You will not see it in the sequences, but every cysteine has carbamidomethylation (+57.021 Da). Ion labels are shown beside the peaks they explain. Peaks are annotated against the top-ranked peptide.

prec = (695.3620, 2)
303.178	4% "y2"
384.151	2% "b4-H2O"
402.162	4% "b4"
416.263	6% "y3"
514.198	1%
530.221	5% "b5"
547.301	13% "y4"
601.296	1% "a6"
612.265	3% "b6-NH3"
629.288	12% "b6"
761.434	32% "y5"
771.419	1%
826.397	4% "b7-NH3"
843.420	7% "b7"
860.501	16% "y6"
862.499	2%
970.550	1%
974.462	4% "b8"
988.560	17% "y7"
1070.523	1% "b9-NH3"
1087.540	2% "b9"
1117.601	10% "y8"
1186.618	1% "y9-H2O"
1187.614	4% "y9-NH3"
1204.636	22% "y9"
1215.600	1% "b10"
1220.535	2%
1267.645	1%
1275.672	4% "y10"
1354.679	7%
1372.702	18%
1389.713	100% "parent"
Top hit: NASEQVK(+86.04)MLQR (very likely, 90%)
Formula: C57H100N18O20S | Theoretical neutral mass: 1388.7082 Da | Precursor mass error: +0.9 ppm | Cleavages seen: 10 of 10 | Source protein: Ketohexokinase (Khk, P97328) | Protein positions: 142-152 | Taxon: Mus musculus | Stretches of unproven order: none

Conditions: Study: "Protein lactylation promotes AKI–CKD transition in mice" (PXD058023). Sample organism: Mus musculus. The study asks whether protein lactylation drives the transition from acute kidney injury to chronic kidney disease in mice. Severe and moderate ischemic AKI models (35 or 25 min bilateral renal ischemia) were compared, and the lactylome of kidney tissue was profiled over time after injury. Experimental condition: material: kidney. Digestion protease: trypsin. The data come from timsTOF Pro. The peak lists were processed by MaxQuant, which moves fragments of known charge to their 1+ m/z.